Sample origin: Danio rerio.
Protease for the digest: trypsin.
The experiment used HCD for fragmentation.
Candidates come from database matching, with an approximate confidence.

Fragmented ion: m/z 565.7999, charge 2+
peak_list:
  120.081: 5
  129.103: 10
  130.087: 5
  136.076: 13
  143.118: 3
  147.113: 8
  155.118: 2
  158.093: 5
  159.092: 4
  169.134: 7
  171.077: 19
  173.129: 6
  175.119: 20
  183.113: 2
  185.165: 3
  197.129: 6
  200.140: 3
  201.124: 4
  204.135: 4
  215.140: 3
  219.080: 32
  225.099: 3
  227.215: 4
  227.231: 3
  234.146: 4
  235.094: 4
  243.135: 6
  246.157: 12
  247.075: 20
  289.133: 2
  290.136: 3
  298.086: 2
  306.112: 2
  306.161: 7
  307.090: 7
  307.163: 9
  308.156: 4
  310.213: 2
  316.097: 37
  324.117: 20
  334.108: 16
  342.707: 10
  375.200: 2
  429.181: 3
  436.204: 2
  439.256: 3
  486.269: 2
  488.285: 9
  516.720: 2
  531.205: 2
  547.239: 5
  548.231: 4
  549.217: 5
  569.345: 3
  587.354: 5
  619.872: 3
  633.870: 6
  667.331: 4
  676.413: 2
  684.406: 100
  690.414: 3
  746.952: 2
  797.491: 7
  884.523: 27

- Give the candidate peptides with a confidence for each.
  {"DMSLPVLEAR": 0.99}

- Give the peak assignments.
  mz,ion
175.119,y1
246.157,y2
375.200,y3
488.285,y4
587.354,y5
684.406,y6
342.707,y6^2
797.491,y7
884.523,y8
247.075,b2
334.108,b3
158.093,y1-17
569.345,y5-18
316.097,b3-18
429.181,b4-18
219.080,a2
306.112,a3
169.134,int PV-28
173.129,int SL-28
183.113,int SL-18
197.129,int PV
201.124,int SL
215.140,int LE-28
243.135,int LE
310.213,int LPV
439.256,int PVLE